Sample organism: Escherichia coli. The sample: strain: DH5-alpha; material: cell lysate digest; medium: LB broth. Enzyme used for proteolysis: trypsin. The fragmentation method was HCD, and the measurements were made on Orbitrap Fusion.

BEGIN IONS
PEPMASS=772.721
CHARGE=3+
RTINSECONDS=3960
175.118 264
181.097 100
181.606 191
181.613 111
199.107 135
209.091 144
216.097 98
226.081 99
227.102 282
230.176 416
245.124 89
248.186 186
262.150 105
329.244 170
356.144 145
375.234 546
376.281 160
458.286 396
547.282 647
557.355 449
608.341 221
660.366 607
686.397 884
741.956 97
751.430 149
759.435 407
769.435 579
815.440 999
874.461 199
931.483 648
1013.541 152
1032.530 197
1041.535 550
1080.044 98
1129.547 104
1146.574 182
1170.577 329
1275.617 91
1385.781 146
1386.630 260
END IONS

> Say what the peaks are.
- y1 +R, 175.118
- y2 +S, 262.150
- y3 +L, 375.234
- y5 +GD, 547.282
- y6 +I, 660.366
- y7 +V, 759.435
- y8 +D, 874.461
- y9 +G, 931.483
- y10 +T, 1032.530
- y11 +N, 1146.574
- y12 +E, 1275.617
- b2 +[TMT6plex]-VE, 458.286
- b3 +V, 557.355
- b4 +E, 686.397
- b5 +T[Formyl], 815.440
- b7 +PE, 1041.535
- b8 +E, 1170.577
- y2-NH3, 245.124
- y11-NH3, 1129.547
- a7, 1013.541
- T[Formyl]P-CO internal, 199.107
- T[Formyl]P-H2O internal, 209.091
- NT internal, 216.097
- T[Formyl]P internal, 227.102
- ET[Formyl]P internal, 356.144

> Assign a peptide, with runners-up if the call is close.
  [TMT6plex]-VEVET[Formyl]PEENTGDVIGDLSR, probability 90%

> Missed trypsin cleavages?
It has none.

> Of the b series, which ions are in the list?
b2, b3, b4, b5, b7 and b8.

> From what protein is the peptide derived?
Elongation factor G (fusA, P0A6N0), residues 619 to 637.

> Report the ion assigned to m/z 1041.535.
The peak at m/z 1041.535 is the ion b7, which here means the first 7 residues (VEVETPE), charge 1+.